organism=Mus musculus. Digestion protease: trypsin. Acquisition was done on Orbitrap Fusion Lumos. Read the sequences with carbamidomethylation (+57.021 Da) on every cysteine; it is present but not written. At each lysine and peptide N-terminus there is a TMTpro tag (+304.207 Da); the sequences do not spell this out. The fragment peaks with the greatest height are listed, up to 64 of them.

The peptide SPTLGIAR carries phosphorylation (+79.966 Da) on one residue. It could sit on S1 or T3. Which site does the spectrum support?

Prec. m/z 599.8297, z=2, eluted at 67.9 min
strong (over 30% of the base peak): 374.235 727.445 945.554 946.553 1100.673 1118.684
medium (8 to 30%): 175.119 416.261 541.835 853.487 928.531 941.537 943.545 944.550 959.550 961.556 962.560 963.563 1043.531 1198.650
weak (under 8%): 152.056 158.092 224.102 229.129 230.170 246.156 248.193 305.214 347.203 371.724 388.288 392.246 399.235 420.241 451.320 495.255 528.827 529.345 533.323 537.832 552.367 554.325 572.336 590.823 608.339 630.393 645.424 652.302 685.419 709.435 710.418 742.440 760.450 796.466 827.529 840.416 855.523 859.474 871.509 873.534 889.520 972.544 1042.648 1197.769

S1 carries the modification: S[Phospho]PTLGIAR. Localization to S1 is in line with y6 at 630.393 and y7 at 727.445; localization to T3 is not.

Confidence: firm, 99%
Fragment assignments:
727.45  y7
1198.65  prec
175.12  y1
416.26  y4
742.44  b5-H3PO4
229.13  y2-NH3
529.35  y5
305.21  intact tag
590.82  prec-H2O(2+)
709.44  y7-H2O
652.30  b3-H2O
855.52  b6-H3PO4
158.09  y1-NH3
246.16  y2
572.34  b3-H3PO4
685.42  b4-H3PO4
840.42  b5
399.24  y4-NH3
710.42  y7-NH3
630.39  y6